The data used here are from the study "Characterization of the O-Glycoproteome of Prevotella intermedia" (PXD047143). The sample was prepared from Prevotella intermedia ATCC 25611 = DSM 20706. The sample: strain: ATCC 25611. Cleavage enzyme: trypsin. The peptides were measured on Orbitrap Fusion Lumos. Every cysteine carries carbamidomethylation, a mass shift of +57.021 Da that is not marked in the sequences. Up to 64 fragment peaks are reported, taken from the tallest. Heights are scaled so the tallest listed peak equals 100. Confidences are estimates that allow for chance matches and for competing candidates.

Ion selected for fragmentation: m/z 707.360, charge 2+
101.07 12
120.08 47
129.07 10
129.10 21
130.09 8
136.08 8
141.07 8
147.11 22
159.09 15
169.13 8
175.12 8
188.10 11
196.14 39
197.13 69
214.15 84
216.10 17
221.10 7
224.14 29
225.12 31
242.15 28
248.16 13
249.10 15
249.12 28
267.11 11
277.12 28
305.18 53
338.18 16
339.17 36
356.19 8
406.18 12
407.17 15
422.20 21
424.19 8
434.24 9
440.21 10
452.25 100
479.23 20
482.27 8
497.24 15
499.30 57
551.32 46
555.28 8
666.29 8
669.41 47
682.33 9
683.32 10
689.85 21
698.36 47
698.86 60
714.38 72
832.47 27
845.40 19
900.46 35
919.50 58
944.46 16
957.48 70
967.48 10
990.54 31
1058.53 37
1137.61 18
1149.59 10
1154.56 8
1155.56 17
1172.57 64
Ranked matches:
* EFFASYGIPVQR	very strong, 99%
Formula: C67H96N16O18 | Calculated mass: 1412.7089 Da | Bond coverage: 7 of 11 | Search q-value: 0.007 | Protein: Succinate--CoA ligase [ADP-forming] subunit beta (sucC, A0A1P8JJ18) | Location: 10-21 | Protein's organism: Prevotella intermedia | Observed mass: 1412.705 Da | Order taken from the database: E1-F2, G7-I8, P9-Q11
Ions assigned:
101.07,imm(Q)
120.08,imm(F)
136.08,imm(Y)
175.12,y1+
249.12,a2+
277.12,b2+
406.18,b3-H2O+
424.19,b3+
482.27,y4-NH3+
499.30,y4+
669.41,y6+
698.36,parent-H2O++
698.86,parent-H2O++ 13C
832.47,y7+
919.50,y8+
990.54,y9+
1137.61,y10+